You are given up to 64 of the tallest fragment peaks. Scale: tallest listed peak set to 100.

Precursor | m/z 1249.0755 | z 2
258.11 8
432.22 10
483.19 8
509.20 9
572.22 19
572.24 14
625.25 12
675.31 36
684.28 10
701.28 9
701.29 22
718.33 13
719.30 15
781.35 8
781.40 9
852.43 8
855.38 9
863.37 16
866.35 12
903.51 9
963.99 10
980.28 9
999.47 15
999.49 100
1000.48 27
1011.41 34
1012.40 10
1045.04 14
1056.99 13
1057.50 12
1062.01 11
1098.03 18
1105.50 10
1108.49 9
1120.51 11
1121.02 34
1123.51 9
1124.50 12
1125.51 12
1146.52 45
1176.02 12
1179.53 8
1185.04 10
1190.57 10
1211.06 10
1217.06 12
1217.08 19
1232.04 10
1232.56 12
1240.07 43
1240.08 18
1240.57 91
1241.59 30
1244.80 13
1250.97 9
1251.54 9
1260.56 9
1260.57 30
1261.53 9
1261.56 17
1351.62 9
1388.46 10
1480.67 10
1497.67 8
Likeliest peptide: EQQN(deam)AFYEILNM(ox)PNLNEEQR (confidence 75%); EQQ(deam)NAFYEILNM(ox)PNLNEEQR (confidence 15%)
Protein match: Immunoglobulin G-binding protein A (spa, P38507) | Position in protein: 161-180 | Taxon: Staphylococcus aureus | Measured neutral mass: 2496.136 Da
Assignments (best match): b2 at 258.11, y3 at 432.22, b4-18 at 483.19, b5 at 572.24, y5 at 675.31, b6-18 at 701.29, b6 at 719.30, y8 at 999.49, b8 at 1011.41, b9 at 1124.50, b9+i at 1125.51, y9 at 1146.52, parent-64^2 at 1217.08, parent-18^2 at 1240.07, parent-17^2 at 1240.57, y10 at 1260.56, b11 at 1351.62

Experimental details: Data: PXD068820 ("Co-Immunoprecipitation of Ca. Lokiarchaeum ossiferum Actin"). The sample was taken from Candidatus Lokiarchaeum ossiferum. Sample details: material: formaldehyde-crosslinked cell lysate; treatment: IgG beads (control); extract: immunoprecipitation, on-bead digest. Digest: trypsin. For these measurements the instrument was timsTOF HT.